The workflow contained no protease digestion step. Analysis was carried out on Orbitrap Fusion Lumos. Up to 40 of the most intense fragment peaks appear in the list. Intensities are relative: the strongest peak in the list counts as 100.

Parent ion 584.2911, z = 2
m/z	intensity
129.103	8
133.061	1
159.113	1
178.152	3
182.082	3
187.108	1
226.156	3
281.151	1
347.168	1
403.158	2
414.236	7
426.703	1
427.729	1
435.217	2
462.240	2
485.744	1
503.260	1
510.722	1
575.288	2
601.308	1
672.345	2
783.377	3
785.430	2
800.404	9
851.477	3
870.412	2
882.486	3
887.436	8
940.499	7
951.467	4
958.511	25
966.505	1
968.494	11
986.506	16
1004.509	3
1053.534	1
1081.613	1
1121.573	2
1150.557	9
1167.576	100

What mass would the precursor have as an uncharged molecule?
Evaluating 2 × (m/z − 1.00728) gives 1166.568 Da.

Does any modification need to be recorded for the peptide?
No, nothing to report.

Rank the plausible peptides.
NSDRKAQSVY
Confidence: 99%
Also possible: none close

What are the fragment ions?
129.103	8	unknown
133.061	1	unknown
159.113	1	unknown
178.152	3	unknown
182.082	3	y1+
187.108	1	unknown
226.156	3	unknown
281.151	1	y2+
347.168	1	unknown
403.158	2	unknown
414.236	7	unknown
426.703	1	unknown
427.729	1	unknown
435.217	2	b8-H2O++
462.240	2	unknown
485.744	1	unknown
503.260	1	unknown
510.722	1	unknown
575.288	2	parent-H2O++
601.308	1	b5+
672.345	2	b6+
783.377	3	b7-NH3+
785.430	2	unknown
800.404	9	b7+
851.477	3	y7+
870.412	2	b8-NH3+
882.486	3	unknown
887.436	8	b8+
940.499	7	unknown
951.467	4	unknown
958.511	25	a9+
966.505	1	y8+
968.494	11	b9-H2O+
986.506	16	b9+
1004.509	3	unknown
1053.534	1	y9+
1081.613	1	unknown
1121.573	2	unknown
1150.557	9	unknown
1167.576	100	parent+

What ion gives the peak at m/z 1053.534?
Ion: y9+. m/z: 1053.534. Corresponds to the last 9 residues (SDRKAQSVY), charge 1+.

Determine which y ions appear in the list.
y1, y2, y7, y8 and y9.

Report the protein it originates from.
Schlafen family member 5 (SLFN5, Q08AF3), residues 498 to 507.

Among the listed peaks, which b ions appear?
b5, b6, b7, b8 and b9.